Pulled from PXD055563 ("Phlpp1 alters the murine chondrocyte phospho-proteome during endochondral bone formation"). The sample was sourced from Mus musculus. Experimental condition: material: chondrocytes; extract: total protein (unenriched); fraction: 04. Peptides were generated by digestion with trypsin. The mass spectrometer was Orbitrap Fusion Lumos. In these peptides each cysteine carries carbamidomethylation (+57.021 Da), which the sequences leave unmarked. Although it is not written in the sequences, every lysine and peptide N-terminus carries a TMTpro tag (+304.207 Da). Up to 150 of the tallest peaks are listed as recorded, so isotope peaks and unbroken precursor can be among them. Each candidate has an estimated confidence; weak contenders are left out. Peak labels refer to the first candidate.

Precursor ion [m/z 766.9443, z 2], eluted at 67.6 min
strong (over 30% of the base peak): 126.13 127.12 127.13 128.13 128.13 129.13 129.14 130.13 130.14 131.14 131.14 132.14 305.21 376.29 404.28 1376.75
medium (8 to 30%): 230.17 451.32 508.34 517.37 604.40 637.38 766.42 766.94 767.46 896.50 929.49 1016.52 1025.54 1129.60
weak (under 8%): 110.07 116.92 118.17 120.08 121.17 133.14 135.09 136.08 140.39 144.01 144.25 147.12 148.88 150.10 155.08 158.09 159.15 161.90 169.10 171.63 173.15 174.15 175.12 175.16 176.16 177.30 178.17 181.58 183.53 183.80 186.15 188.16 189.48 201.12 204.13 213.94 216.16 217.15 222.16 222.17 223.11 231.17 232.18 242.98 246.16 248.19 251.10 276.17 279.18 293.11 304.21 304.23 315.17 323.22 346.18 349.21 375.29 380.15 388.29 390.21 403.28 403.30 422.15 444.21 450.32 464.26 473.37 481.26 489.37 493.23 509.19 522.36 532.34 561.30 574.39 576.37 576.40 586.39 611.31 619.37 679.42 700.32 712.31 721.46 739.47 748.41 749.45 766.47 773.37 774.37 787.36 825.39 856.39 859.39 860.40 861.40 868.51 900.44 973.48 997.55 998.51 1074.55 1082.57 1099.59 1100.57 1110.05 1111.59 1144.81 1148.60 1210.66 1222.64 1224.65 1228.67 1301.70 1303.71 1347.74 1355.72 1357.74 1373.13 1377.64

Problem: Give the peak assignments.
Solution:
m/z 451.32: y1 +K
m/z 508.34: y2 +G
m/z 637.38: y3 +E
m/z 929.49: y5 +YE
m/z 1016.52: y6 +S
m/z 1129.60: y7 +I
m/z 404.28: b1 +V
m/z 517.37: b2 +I
m/z 604.40: b3 +S
m/z 896.50: b5 +YE
m/z 1025.54: b6 +E
m/z 1082.57: b7 +G
m/z 619.37: y3-H2O
m/z 748.41: y4-H2O
m/z 998.51: y6-H2O
m/z 1111.59: y7-H2O
m/z 586.39: b3-H2O
m/z 749.45: b4-H2O
m/z 376.29: a1
m/z 489.37: a2
m/z 576.40: a3
m/z 868.51: a5
m/z 997.55: a6
m/z 766.94: parent²⁺
m/z 201.12: int(IS)
m/z 223.11: int(SY-CO)
m/z 251.10: int(SY)
m/z 293.11: int(YE)
m/z 380.15: int(SYE)
m/z 422.15: int(YEE)
m/z 493.23: int(ISYE)
m/z 509.19: int(SYEE)
m/z 136.08: imm. Y
m/z 305.21: tag ion
m/z 126.13: reporter ion
m/z 127.12: reporter ion
m/z 127.13: reporter ion
m/z 128.13: reporter ion
m/z 128.13: reporter ion
m/z 129.13: reporter ion
m/z 129.14: reporter ion
m/z 130.13: reporter ion
m/z 130.14: reporter ion
m/z 131.14: reporter ion
m/z 131.14: reporter ion
m/z 132.14: reporter ion
m/z 133.14: reporter ion

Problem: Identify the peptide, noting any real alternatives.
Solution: VISYEEGK (prob. 99%)

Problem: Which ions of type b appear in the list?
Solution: b1, b2, b3, b5, b6 and b7.

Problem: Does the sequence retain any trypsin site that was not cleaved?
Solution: No missed cleavages.

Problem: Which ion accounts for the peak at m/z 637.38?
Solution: mz=637.38; ion=y3; description=the last 3 residues (EGK), charge 1+

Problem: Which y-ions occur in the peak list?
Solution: y1, y2, y3, y5, y6 and y7.